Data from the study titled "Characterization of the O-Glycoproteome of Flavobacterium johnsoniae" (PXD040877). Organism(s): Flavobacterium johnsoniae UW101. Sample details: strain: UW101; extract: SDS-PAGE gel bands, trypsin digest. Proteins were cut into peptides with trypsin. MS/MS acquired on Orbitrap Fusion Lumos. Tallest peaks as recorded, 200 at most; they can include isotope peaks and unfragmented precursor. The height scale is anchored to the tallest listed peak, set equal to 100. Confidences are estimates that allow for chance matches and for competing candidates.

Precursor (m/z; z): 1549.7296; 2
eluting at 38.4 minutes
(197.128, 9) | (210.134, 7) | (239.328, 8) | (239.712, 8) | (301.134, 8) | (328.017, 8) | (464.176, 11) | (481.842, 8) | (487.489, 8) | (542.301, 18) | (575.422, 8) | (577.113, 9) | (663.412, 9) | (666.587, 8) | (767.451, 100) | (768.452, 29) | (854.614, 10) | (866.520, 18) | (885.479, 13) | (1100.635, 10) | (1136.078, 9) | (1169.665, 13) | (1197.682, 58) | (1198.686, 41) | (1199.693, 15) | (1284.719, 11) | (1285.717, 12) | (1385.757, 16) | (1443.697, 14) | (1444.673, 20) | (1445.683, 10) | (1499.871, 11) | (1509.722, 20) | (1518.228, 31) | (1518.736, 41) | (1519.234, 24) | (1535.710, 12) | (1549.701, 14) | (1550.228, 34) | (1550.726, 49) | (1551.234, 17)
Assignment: NYADIM[Oxidation]TEGEMEAELTSPPHVPKPVGNR [toss-up]; NYADIMTEGEM[Oxidation]EAELTSPPHVPKPVGNR [toss-up]
Same sequence; the site is what is uncertain.
Source protein: Copper-containing nitrite reductase (Fjoh_2418, A5FH74) | Organism: Flavobacterium johnsoniae | Neutral mass: 3097.445 Da
Matched peaks (first sequence): 197.128 internal VP | 464.176 b4 | 542.301 y5 | 767.451 y7 | 768.452 y7 M+1 | 866.520 y8 | 1100.635 y10 | 1197.682 y11 | 1198.686 y11 M+1 | 1199.693 y11 M+2 | 1284.719 y12 | 1285.717 y12 M+1 | 1385.757 y13